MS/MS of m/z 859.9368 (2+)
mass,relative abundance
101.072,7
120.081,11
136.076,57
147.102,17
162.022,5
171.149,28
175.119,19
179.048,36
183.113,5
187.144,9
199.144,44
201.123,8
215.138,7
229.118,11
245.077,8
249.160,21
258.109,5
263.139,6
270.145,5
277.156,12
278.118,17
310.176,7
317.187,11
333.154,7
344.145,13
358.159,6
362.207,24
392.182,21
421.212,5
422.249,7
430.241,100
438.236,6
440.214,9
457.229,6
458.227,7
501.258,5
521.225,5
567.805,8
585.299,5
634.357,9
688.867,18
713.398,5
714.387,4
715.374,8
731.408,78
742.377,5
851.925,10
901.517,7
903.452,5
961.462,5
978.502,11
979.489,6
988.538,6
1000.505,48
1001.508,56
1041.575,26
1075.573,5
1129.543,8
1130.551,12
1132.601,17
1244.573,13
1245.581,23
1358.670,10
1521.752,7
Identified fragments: 175.12: y1 +R, 430.24: y4 +PAS, 715.37: y7 +GLD, 1000.51: y10 +PST, 1129.54: y11 +E, 1244.57: y12 +D, 199.14: b2 +VV, 362.21: b3 +Y, 903.45: b8, 171.15: a2, 358.16: int LDE, 392.18: int YLD, 521.23: int YLDE, 136.08: imm Y, 1001.51: y10 isotope
Candidate: VVYLDEPSTGLDPASR - 99%
Molecular formula: C75H119N19O27 | Theoretical neutral mass: 1717.8523 Da | Intensity explained: 45% | Bond coverage: 9 of 15 | Stretches of unproven order: P7-S8, G10-D12, P13-S15

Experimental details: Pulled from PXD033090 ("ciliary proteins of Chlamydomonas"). Sample organism: Chlamydomonas reinhardtii. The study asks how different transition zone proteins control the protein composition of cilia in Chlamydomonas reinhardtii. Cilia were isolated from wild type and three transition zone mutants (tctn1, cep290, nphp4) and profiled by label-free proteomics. Cilia isolated by pH shock deciliation and sucrose gradient; RIPA lysis, acetone precipitation, reduction/alkylation, trypsin digestion in SDC; nano-LC C18 (EASY-nLC1200) on Q Exactive HF-X, DDA top 20 HCD; label-free quantification. Recorded for this sample: strain: 21gr (CC-1690, mt+); genotype: wild type; material: cilia. Proteins were digested with trypsin. Fragmentation: HCD.